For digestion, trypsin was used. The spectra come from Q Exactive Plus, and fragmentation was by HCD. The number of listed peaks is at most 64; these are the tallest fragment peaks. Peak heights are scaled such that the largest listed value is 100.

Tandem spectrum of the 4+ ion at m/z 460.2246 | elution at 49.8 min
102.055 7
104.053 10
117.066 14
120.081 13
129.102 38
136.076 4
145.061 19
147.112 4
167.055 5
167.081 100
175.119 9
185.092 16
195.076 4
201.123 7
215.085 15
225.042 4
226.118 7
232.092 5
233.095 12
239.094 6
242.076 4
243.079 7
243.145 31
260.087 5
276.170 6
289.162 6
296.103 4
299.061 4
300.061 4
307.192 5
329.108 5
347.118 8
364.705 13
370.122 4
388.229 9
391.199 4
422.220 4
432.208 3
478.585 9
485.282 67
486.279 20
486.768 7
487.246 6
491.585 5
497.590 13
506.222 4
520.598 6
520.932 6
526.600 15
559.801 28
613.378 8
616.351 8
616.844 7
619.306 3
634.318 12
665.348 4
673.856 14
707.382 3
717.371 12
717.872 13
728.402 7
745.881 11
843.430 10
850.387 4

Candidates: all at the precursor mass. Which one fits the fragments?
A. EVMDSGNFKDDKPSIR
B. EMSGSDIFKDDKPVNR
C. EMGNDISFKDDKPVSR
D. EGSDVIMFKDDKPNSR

Candidate B. Matched b and y ions by option: 1 for A, 18 for B, 2 for C and 3 for D.

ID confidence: secure
Labelled peaks:
* 485.28 = y4
* 243.15 = y4(2+)
* 559.80 = y9(2+)
* 145.06 = SG internal
* 526.60 = y14(3+)
* 117.07 = SG-28 internal
* 673.86 = y11(2+)
* 364.71 = y6(2+)
* 497.59 = y13(3+)
* 717.87 = y12(2+) M+1
* 120.08 = immonium F
* 233.10 = a2
* 717.37 = y12(2+)
* 745.88 = y13(2+)
* 104.05 = immonium M
* 843.43 = y7
* 478.59 = y12(3+)
* 175.12 = y1
* 388.23 = y3
* 613.38 = y5
* 347.12 = SGSD internal
* 243.08 = b2-18
* 102.06 = a1
* 728.40 = y6
* 276.17 = FK internal
* 289.16 = y2
* 307.19 = y5(2+)
* 260.09 = GSD internal
* 232.09 = SGS internal
* 506.22 = FKDD internal
* 422.22 = y7(2+)
* 242.08 = GSD-18 internal
* 391.20 = FKD internal
* 665.35 = y11-17(2+)